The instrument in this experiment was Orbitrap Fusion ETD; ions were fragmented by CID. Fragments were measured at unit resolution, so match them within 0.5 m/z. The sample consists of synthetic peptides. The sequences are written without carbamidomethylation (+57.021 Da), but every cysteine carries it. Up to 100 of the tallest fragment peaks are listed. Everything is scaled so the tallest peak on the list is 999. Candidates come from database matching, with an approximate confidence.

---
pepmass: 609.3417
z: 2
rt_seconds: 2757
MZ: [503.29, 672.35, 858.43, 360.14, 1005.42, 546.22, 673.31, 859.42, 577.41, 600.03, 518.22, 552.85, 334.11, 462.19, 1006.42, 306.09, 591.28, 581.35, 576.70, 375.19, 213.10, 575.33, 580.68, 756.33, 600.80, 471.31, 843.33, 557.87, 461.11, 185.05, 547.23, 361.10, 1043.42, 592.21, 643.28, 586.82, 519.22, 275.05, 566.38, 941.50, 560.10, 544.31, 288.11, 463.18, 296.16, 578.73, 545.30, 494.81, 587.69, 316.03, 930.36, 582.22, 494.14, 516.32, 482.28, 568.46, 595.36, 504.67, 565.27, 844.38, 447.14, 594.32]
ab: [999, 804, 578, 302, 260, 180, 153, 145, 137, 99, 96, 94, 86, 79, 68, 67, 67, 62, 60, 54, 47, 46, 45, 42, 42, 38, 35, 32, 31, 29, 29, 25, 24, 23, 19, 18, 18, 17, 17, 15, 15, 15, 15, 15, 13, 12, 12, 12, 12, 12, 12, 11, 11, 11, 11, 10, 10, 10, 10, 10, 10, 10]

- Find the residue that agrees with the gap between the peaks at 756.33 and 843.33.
  The spacing comes out at 87.00. That corresponds to serine (S), residue mass 87.03.

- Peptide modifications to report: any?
  Yes: oxidation on M3.

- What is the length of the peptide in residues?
  Peptide length = 10 residues.

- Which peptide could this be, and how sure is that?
  LVM(+15.99)WPLSSLR
Probability: 99%

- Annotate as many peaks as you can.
  185.05	a2+
213.10	b2+
360.14	b3+
361.10	b3+ 13C
375.19	y3+
462.19	y4+
463.18	y4+ 13C
503.29	y8++
518.22	a4+
546.22	b4+
547.23	b4+ 13C
552.85	y9++
575.33	y5+
600.03	precursor-H2O++
672.35	y6+
673.31	y6+ 13C
756.33	b6+
843.33	b7+
844.38	b7+ 13C
858.43	y7+
859.42	y7+ 13C
1005.42	y8+
1006.42	y8+ 13C
1043.42	b9+

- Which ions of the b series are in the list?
  b2, b3, b4, b6, b7 and b9.